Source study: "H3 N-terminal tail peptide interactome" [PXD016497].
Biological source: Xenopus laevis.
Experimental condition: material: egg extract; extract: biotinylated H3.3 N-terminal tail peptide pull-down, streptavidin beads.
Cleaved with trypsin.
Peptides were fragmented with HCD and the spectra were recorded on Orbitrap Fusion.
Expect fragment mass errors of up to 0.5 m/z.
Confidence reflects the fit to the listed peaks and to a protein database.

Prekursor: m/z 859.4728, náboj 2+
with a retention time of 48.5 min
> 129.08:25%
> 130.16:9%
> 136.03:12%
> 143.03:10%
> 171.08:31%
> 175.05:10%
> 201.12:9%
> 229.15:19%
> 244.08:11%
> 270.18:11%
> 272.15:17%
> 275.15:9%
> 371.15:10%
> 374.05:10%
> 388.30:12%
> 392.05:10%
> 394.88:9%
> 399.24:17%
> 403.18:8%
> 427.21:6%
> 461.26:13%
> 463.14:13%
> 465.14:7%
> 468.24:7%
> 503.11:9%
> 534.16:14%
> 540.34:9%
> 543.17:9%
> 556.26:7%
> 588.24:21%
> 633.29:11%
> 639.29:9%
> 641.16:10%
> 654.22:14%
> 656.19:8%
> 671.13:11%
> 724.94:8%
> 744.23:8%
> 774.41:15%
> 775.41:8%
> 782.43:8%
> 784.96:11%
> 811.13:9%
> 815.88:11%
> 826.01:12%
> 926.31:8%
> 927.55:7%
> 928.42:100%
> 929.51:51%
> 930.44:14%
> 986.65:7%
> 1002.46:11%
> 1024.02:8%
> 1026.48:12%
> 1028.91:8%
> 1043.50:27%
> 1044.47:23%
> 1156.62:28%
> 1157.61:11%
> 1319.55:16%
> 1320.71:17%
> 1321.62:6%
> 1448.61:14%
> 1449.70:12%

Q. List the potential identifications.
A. VAVEYLDPSLEVQKK (0.99)

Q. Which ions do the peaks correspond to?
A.
m/z 129.08: y1-H2O
m/z 136.03: immonium Y
m/z 143.03: a2
m/z 171.08: b2
m/z 270.18: b3
m/z 275.15: y2
m/z 371.15: a4
m/z 399.24: b4
m/z 403.18: y3
m/z 465.14: y8++
m/z 534.16: a5
m/z 724.94: y12++
m/z 744.23: y6
m/z 774.41: y13++
m/z 928.42: y8
m/z 929.51: y8 isotope
m/z 1026.48: y9-NH3
m/z 1043.50: y9
m/z 1156.62: y10
m/z 1157.61: y10 isotope
m/z 1319.55: y11
m/z 1320.71: y11 isotope
m/z 1448.61: y12
m/z 1449.70: y12 isotope

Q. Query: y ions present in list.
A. y2, y3, y6, y8, y9, y10, y11, y12 and y13.

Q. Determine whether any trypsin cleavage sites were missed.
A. The missed-cleavage count is 1, with no cut after K14.